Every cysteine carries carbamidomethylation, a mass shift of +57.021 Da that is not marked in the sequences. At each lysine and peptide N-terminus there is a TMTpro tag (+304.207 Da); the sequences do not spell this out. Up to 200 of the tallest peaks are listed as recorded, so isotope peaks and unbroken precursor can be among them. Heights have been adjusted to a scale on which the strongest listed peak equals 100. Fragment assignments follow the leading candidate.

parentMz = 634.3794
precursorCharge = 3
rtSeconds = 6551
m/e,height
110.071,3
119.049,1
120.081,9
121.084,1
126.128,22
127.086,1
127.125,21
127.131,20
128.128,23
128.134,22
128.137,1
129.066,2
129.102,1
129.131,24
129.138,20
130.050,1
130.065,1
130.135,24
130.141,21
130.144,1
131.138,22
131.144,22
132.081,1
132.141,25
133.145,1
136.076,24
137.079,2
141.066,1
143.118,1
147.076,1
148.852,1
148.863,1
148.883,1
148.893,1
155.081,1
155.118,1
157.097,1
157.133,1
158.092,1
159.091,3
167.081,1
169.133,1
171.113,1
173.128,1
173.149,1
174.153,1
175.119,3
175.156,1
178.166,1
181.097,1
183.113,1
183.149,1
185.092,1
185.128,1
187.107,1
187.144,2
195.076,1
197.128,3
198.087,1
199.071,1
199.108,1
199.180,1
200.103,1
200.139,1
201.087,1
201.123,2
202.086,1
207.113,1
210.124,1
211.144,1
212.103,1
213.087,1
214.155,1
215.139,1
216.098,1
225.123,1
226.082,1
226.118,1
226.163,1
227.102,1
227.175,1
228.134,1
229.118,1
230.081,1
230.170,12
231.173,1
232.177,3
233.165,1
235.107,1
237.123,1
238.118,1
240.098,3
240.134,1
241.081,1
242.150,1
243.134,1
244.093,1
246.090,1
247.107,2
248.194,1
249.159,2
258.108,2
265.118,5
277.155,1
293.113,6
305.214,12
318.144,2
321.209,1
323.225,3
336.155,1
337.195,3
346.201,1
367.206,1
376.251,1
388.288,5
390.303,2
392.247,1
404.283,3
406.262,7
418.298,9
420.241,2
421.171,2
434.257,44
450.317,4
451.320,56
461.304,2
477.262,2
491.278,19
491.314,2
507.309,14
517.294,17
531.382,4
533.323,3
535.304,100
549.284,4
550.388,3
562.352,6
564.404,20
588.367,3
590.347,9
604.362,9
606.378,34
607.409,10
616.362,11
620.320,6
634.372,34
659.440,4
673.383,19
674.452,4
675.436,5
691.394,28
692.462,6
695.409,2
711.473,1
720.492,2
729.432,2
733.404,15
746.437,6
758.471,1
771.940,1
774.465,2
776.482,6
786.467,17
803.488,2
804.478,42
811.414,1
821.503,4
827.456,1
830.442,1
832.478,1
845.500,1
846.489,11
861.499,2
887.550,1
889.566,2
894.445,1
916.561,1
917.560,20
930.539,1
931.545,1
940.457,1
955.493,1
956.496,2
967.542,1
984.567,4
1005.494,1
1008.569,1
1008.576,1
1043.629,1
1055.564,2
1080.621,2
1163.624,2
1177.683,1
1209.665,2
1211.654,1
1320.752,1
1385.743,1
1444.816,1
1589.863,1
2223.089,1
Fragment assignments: reporter ion = 126.128; reporter ion = 127.125; reporter ion = 127.131; reporter ion = 128.128; reporter ion = 128.134; reporter ion = 128.137; reporter ion = 129.131; reporter ion = 129.138; reporter ion = 130.135; reporter ion = 130.141; reporter ion = 130.144; reporter ion = 131.138; reporter ion = 131.144; reporter ion = 132.141; reporter ion = 133.145; immonium Y = 136.076; immonium Y+i = 137.079; internal-GL-CO = 143.118; internal-GL = 171.113; internal-LS-CO = 173.128; internal-LS-H2O = 183.113; internal-LI-CO = 199.180; internal-LS = 201.123; internal-QL-CO = 214.155; y1(2+) = 226.163; internal-LI = 227.175; internal-EQ-H2O = 240.098; internal-QL = 242.150; internal-IY-CO = 249.159; internal-EQ = 258.108; internal-YE-CO = 265.118; internal-IY = 277.155; internal-YE = 293.113; intact tag = 305.214; a1 = 406.262; internal-YEQ = 421.171; b1 = 434.257; y1 = 451.320; b2 = 491.278; y2 = 564.404; b3 = 604.362; b4-H2O = 673.383; y3-H2O = 674.452; y3-NH3 = 675.436; b4 = 691.394; y3 = 692.462; a5 = 776.482; b5-H2O = 786.467; y4-H2O = 803.488; b5 = 804.478; y4 = 821.503; a6 = 889.566; b6 = 917.560; y5-NH3 = 967.542; y5 = 984.567; b7 = 1080.621; b8 = 1209.665
Rank 1: EGLSLIYEQLK
Conf.: very strong, 99%
Monoisotopic mass: 1900.1167 Da; Precursor error: -0.2 ppm

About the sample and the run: The biological material was derived from Mus musculus. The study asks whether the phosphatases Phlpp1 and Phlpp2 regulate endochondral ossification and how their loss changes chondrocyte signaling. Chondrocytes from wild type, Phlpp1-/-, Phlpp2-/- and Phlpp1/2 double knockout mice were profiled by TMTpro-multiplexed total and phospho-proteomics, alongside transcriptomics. Recorded for this sample: material: chondrocytes; extract: total protein (unenriched); fraction: 10. Proteins were proteolysed with trypsin. What were the spectra measured on? Orbitrap Fusion Lumos.